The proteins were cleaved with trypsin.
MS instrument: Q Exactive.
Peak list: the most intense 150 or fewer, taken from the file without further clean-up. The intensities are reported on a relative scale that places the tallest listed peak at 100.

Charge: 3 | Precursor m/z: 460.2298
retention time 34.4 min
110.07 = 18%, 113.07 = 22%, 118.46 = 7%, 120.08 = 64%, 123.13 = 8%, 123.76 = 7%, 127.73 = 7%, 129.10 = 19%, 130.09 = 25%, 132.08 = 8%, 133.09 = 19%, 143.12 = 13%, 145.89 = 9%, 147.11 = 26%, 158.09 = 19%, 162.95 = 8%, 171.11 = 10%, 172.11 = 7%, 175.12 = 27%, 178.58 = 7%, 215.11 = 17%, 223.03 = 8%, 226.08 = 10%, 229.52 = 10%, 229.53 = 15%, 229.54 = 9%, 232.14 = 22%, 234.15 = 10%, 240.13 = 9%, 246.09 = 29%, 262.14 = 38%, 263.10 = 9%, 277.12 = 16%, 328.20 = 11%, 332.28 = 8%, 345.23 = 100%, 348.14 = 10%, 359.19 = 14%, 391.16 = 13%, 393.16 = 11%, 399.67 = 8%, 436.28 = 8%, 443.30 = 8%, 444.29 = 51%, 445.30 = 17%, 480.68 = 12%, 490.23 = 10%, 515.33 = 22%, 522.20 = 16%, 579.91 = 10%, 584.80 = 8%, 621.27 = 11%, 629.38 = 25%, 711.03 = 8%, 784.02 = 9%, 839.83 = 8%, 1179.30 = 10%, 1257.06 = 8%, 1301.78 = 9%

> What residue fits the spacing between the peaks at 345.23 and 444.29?
A residue mass of 99.07, that of valine (V), matches the observed gap of 99.06.

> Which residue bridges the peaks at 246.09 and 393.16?
Peak-to-peak difference 147.07; matches phenylalanine (F), residue mass 147.07.

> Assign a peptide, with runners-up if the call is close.
  MNFEVENAVLGR: secure

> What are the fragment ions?
345.23 [y3], 120.08 [immonium F], 444.29 [y4], 246.09 [b2], 175.12 [y1], 629.38 [y6], 515.33 [y5], 232.14 [y2], 158.09 [y1-NH3], 445.30 [y4 isotope], 215.11 [y2-NH3], 522.20 [b4], 277.12 [internal FE], 391.16 [internal NFE], 143.12 [internal AV-CO], 621.27 [b5], 393.16 [b3], 328.20 [y3-NH3], 171.11 [internal AV], 490.23 [internal NFEV]